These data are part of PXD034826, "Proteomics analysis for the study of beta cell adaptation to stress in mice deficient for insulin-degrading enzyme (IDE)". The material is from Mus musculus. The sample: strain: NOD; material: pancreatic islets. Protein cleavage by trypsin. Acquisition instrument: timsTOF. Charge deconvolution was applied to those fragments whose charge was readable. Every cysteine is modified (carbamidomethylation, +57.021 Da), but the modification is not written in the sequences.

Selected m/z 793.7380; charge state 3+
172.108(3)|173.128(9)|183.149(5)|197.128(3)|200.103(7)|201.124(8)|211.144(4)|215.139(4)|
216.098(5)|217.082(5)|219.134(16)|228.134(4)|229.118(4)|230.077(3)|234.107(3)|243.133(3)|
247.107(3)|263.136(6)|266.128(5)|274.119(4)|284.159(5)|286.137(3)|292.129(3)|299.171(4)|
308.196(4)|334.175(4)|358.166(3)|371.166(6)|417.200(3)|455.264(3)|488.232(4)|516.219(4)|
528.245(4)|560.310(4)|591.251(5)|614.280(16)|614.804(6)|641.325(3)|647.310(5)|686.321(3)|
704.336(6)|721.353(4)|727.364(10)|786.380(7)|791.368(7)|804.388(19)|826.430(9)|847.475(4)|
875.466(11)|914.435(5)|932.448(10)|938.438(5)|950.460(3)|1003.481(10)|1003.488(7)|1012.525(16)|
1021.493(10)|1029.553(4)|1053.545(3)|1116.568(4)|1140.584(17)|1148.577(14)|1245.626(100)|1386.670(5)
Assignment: QYASLTGTQALPPLFSLGYHQS, probability 0.99
Modifications: none | Calculated monoisotopic mass: 2378.1907 Da | Error: +0.6 ppm | Intensity explained: 60% | Bonds covered: 12 of 21 | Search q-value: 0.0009 | Source protein: Neutral alpha-glucosidase AB (Ganab, Q8BHN3) | Location: 378-399 | Observed mass: 2378.192 Da | Peptide ends: one end was not made by the enzyme | Order not shown by the fragments: Q1-Y2, A3-G7, T8-Q9, P13-L14, G18-Y19, Q21-S22
Ions assigned:
* 1245.626 = y11
* 804.388 = b8-H2O
* 1148.577 = y10
* 932.448 = b9-H2O
* 1003.481 = b10-H2O
* 1021.493 = b10
* 173.128 = int SL-CO
* 201.124 = int SL
* 200.103 = int QA
* 791.368 = y7
* 704.336 = y6
* 371.166 = y3
* 614.804 = y11-NH3++
* 647.310 = b6-NH3
* 591.251 = y5
* 183.149 = int LP-CO
* 938.438 = y8
* 216.098 = y2-H2O
* 217.082 = y2-NH3
* 1116.568 = b11-H2O
* 308.196 = int LPP
* 274.119 = b2-H2O
* 211.144 = int LP
* 334.175 = int LGY
* 516.219 = y4-H2O
* 215.139 = int LT
* 721.353 = b7
* 455.264 = int PPLF
* 686.321 = y6-H2O
* 172.108 = int QA-CO
* 197.128 = int LT-H2O
* 292.129 = b2
* 234.107 = y2
* 950.460 = b9